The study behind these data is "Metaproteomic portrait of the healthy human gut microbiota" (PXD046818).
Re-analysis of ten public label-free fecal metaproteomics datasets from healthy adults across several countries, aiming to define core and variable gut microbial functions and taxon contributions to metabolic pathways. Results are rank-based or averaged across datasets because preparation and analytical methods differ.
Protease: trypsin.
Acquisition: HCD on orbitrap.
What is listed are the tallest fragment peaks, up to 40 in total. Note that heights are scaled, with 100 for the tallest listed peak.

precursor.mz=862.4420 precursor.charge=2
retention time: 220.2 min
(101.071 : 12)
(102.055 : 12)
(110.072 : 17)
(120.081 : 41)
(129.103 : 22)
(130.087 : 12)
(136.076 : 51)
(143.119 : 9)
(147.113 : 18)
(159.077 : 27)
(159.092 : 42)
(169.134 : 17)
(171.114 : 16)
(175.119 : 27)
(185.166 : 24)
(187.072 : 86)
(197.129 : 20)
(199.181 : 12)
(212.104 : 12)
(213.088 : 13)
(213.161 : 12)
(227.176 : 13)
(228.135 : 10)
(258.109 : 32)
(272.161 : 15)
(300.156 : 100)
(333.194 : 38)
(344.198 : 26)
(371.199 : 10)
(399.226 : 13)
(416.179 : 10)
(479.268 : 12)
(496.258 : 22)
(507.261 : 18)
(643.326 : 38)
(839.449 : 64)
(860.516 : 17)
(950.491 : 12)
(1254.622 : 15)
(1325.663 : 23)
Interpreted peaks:
  147.11 y1
  333.19 y2
  496.26 y3
  643.33 y4
  839.45 y6
  1254.62 y10
  1325.66 y11
  187.07 b2
  300.16 b3
  399.23 b4
  129.10 y1-H2O
  130.09 y1-NH3
  159.08 a2
  272.16 a3
  143.12 internal VA-CO
  169.13 internal PV-CO
  171.11 internal VA
  185.17 internal IV-CO
  197.13 internal PV
  213.16 internal IV
  228.14 internal VAG
  258.11 internal EQ
  344.20 internal PVF
  416.18 internal GTEQ
  507.26 internal PVFY
  101.07 imm(Q)
  102.06 imm(E)
  120.08 imm(F)
  136.08 imm(Y)
  159.09 imm(W)
Sequence: GEIVAGTEQPVFYWK - confident, 99%
PTMs: none | Chemical formula: C82H118N18O23 | Monoisotopic mass: 1722.8617 Da | Precursor error: +4.5 ppm | Neutral mass: 1722.869 Da | Order taken from the database: G1-E2, G6-Q9, P10-V11